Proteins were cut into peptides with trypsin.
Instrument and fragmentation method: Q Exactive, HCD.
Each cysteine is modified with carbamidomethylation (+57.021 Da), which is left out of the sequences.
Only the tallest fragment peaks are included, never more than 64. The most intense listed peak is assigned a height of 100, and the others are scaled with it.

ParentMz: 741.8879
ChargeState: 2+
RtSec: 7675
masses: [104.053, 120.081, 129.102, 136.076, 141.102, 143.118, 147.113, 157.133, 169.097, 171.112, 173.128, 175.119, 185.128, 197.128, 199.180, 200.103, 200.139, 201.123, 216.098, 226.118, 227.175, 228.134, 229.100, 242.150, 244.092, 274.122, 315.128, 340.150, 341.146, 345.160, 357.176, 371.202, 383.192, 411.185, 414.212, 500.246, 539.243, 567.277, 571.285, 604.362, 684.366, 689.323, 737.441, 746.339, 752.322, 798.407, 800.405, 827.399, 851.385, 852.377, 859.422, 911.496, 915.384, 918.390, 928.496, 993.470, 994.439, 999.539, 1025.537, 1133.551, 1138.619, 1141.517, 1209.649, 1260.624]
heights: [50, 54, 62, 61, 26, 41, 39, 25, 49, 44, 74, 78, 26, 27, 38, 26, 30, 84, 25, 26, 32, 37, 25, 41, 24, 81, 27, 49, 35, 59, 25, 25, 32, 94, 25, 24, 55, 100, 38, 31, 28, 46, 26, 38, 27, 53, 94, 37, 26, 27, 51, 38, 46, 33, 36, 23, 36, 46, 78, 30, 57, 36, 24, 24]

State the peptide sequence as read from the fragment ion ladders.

Taking the precursor at m/z 741.8879 with its charge of 2+, we get a neutral mass of 1481.761 Da.

The y series goes from the C-terminus, and its starting value is water plus a proton (19.018):
y1 147.113: +128.095 = K
y3 371.202: +224.089 = a gap that could be H + S
y4 500.246: +129.044 = E
y5 571.285: +71.039 = A
y6 684.366: +113.081 = L/I
y7 798.407: +114.041 = N
y8 911.496: +113.089 = L/I
y9 1025.537: +114.041 = N
y10 1138.619: +113.082 = L/I
y11 1209.649: +71.030 = A
Mass difference, last y ion to MH+: 273.12 = a gap that could be C(+57.02) + L/I, or S + W

b fragments, read from the N-terminus, starting with one proton (1.007):
b? 274.122: +273.115 = a gap that could be C(+57.02) + L/I, or S + W
b? 345.160: +71.038 = A

These steps get as far as [gap 273.115]ALNLNLAE[gap 224.089]K, leaving the gaps open. Leu and Ile weigh the same, so both are written L.

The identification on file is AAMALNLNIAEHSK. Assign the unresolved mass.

273.115 Da is AAM, whose residues add up to 273.115.
224.089 Da is HS, whose residues add up to 224.091.
Peptide mass: 1481.766 Da (calculated).

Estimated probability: 0.99
Interpreted peaks: [(104.053, "imm(M)"), (129.102, "y1-18"), (147.113, "y1"), (274.122, "b3"), (345.160, "b4"), (371.202, "y3"), (500.246, "y4"), (571.285, "y5"), (684.366, "y6"), (798.407, "y7"), (911.496, "y8"), (1025.537, "y9"), (1138.619, "y10"), (1209.649, "y11")]